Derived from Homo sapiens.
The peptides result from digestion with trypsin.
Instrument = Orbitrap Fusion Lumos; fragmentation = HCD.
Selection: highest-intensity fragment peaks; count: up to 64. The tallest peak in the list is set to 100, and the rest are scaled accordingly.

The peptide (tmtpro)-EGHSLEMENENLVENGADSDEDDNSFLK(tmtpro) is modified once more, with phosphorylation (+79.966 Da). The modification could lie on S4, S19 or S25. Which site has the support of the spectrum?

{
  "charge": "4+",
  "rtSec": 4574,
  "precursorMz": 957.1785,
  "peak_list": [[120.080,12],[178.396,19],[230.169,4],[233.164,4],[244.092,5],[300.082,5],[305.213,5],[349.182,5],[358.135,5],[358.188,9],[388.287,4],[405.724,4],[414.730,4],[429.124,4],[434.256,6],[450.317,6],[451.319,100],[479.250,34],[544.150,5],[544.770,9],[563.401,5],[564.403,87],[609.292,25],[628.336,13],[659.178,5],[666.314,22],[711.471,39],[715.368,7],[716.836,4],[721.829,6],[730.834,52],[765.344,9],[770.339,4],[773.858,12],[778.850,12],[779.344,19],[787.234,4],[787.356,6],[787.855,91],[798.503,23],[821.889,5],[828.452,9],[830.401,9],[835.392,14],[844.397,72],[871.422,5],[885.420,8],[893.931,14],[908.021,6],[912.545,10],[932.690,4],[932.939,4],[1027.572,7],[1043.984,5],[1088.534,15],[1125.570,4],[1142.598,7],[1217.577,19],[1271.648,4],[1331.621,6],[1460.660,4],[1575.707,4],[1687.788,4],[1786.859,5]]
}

The signal assigned to y4 at 798.503, y5 at 912.545 and y7 at 1142.598 is compatible with S19 and not with S25. b10++ at 730.834, b11++ at 787.855 and b12++ at 844.397: consistent with S19, not with S4. Localized to S19: (tmtpro)-EGHSLEMENENLVENGADS(ph)DEDDNSFLK(tmtpro).

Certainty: 0.99
Matched peaks: 451.319 [y1], 564.403 [y2], 711.471 [y3], 798.503 [y4], 912.545 [y5], 1027.572 [y6], 1142.598 [y7], 1271.648 [y8], 434.256 [b1], 628.336 [b3], 715.368 [b4], 358.188 [b4++], 828.452 [b5], 414.730 [b5++], 479.250 [b6++], 1088.534 [b7], 544.770 [b7++], 1217.577 [b8], 609.292 [b8++], 1331.621 [b9], 666.314 [b9++], 1460.660 [b10], 730.834 [b10++], 787.855 [b11++], 1687.788 [b12], 844.397 [b12++], 1786.859 [b13], 893.931 [b13++], 1043.984 [b16++], 1125.570 [y7-NH3], 349.182 [b4-H2O++], 405.724 [b5-H2O++], 721.829 [b10-H2O++], 778.850 [b11-H2O++], 779.344 [b11-NH3++], 835.392 [b12-H2O++], 885.420 [b13-NH3++], 932.690 [parent-H3PO4++++], 244.092 [internal EN], 358.135 [internal NEN], 120.080 [imm. F], 305.213 [whole tag], 932.939 [parent-H3PO4++++ isotope]